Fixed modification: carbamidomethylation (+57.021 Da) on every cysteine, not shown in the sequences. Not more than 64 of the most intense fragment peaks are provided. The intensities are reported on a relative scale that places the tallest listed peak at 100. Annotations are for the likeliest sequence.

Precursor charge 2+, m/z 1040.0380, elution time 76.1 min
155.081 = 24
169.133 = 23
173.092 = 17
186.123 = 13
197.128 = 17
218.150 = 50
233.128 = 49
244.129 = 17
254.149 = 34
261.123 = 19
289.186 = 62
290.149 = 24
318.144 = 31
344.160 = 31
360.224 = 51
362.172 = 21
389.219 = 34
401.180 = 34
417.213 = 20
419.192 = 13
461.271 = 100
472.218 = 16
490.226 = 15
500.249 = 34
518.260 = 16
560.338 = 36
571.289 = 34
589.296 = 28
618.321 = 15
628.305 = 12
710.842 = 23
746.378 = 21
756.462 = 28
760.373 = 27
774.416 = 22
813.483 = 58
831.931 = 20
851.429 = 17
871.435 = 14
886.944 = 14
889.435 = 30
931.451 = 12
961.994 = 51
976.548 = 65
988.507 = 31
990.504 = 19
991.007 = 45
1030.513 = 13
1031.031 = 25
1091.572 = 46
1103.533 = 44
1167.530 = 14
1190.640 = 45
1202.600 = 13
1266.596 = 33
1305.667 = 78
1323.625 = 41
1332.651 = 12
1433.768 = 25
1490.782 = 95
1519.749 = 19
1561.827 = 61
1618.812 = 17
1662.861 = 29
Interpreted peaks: y2 +AK (218.150), y3 +A (289.186), y4 +A (360.224), y5 +T (461.271), y6 +V (560.338), y8 +PV (756.462), y9 +G (813.483), y10 +Y (976.548), y11 +D (1091.572), y12 +V (1190.640), y13 +D (1305.667), y14 +K (1433.768), y15 +G (1490.782), y16 +A (1561.827), y17 +T (1662.861), y17^2 (831.931), y19^2 +PY (961.994), y20^2 +G (990.504), b3 +VGP (254.149), b4 +Y (417.213), b5 +T (518.260), b6 +A (589.296), b8 +GK (774.416), b9 +D (889.435), b10 +V (988.507), b11 +D (1103.533), b12 +Y (1266.596), b13 +G (1323.625), b14^2 +P (710.842), b15 +V (1519.749), b15^2 (760.373), b16 +V (1618.812), b5-18 (500.249), b6-18 (571.289), b7-18 (628.305), b9-18 (871.435), b17-18^2 (851.429), b18-18^2 (886.944), a4 (389.219), parent-18^2 (1031.031), int(GP) (155.081), int(PV-28) (169.133), int(TA) (173.092), int(GK) (186.123), int(PV) (197.128), int(PY-28) (233.128), int(KD) (244.129), int(PY) (261.123), int(GPY) (318.144), int(PYT-18) (344.160), int(PYT) (362.172), int(GPYT) (419.192), int(PYTAG) (490.226), int(PYTAGK) (618.321), y20^2 M+1 (991.007)
Sequences that fit:
1) VGPYTAGKDVDYGPVVTAAAK, probability 0.99
Formula: C94H147N23O30
Precursor mass error: -3.4 ppm
Share of listed intensity explained: 92%
Bond coverage: 19 of 20
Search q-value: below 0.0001
Source protein: methylmalonate-semialdehyde dehydrogenase (CoA acylating) (mmsA, Q5LRC6)

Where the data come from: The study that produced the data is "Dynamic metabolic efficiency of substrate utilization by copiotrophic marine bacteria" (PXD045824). Organisms in this study: Alteromonas macleodii and Ruegeria pomeroyi DSS-3. The sample: strain: DSS-3; material: cells; medium: acetate. The enzyme used for digestion was trypsin. Run on Orbitrap Fusion.